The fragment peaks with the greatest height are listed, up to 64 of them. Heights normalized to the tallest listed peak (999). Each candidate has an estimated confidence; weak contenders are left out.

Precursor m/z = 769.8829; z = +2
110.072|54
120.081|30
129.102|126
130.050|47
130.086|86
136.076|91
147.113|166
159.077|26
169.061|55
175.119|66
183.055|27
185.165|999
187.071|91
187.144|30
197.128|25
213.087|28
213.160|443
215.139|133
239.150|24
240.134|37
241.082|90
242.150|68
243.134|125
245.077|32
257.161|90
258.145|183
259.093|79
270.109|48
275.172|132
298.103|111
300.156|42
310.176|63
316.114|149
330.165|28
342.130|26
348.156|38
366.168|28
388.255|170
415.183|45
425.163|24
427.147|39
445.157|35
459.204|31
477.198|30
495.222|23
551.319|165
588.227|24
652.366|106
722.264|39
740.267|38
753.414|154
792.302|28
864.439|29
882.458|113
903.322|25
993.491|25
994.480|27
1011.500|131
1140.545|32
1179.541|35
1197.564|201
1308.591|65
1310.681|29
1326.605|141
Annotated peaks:
mz,ion
147.113,y1
275.172,y2
388.255,y3
551.319,y4
652.366,y5
753.414,y6
882.458,y7
1011.500,y8
1140.545,y9
1197.564,y10
1326.605,y11
213.160,b2
129.102,y1-H2O
130.086,y1-NH3
257.161,y2-H2O
258.145,y2-NH3
864.439,y7-H2O
993.491,y8-H2O
994.480,y8-NH3
1308.591,y11-H2O
185.165,a2
159.077,int EG-CO
169.061,int EG-H2O
187.071,int EG
215.139,int LE-CO
241.082,int EE-H2O
242.150,int LQ
243.134,int LE
259.093,int EE
298.103,int EGE-H2O
300.156,int LEG
316.114,int EGE
348.156,int TTY-H2O
366.168,int TTY
445.157,int EGEE
136.076,imm(Y)
Top candidate: VLEGEEETTYLQK (99%)
Matched intensity: 83% | Bond coverage: 11 of 12 | Measured neutral mass: 1537.751 Da

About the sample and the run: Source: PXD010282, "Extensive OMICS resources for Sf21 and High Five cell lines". Organisms in this study: Spodoptera frugiperda and Trichoplusia ni. The sample: strain: Sf21; material: cells; extract: tryptic peptides, high pH reversed-phase prefractionated; method: MaxQuant Andromeda peak list, HCD FTMS. Enzyme: trypsin. Fragment peaks have been charge-reduced to 1+ wherever their charge could be determined.